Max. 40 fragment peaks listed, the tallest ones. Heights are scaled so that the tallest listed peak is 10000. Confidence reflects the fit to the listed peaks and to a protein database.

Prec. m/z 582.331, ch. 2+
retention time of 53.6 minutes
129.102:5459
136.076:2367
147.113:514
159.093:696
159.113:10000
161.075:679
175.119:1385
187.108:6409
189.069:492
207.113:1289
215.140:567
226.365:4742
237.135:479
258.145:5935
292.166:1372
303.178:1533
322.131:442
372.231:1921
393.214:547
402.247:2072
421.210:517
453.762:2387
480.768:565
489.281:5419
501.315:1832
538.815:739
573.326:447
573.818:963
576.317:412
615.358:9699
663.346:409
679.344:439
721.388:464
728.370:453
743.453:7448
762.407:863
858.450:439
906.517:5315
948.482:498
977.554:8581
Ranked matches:
  SVAYKNVVGAR	almost certain, 99%
Elemental formula: C51H86N16O15 | Monoisotopic mass: 1162.6459 Da | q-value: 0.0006 | Precursor neutral mass: 1162.647 Da | Termini: one end was not made by the enzyme | Residues the ladder does not order: G9-A10
Fragment ions: immonium Y 136.08, a2 159.11, y1 175.12, b2 187.11, b3 258.15, YK internal 292.17, y3 303.18, y7^2 372.23, a4 393.21, y4 402.25, b4 421.21, y8^2 453.76, y9-17^2 480.77, y9^2 489.28, y5 501.32, y10^2 538.82, precursor-18^2 573.33, precursor-17^2 573.82, y6 615.36, b6 663.35, y7 743.45, y8 906.52, y9 977.55

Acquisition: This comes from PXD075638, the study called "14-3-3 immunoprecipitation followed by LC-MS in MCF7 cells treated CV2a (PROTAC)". Sample: Homo sapiens. Pan-14-3-3 antibody immunoprecipitation from 1 mg lysate on protein A/G magnetic beads, on-bead trypsin digestion, C18 desalting; nanoLC C18 50 cm, 68 min gradient, Orbitrap Exploris 480, DDA HCD positive mode. Recorded for this sample: strain: MCF7; material: cells; extract: pan-14-3-3 immunoprecipitation. The proteins had been digested by trypsin. The instrument in this experiment was Orbitrap Exploris 480; ions were fragmented by HCD.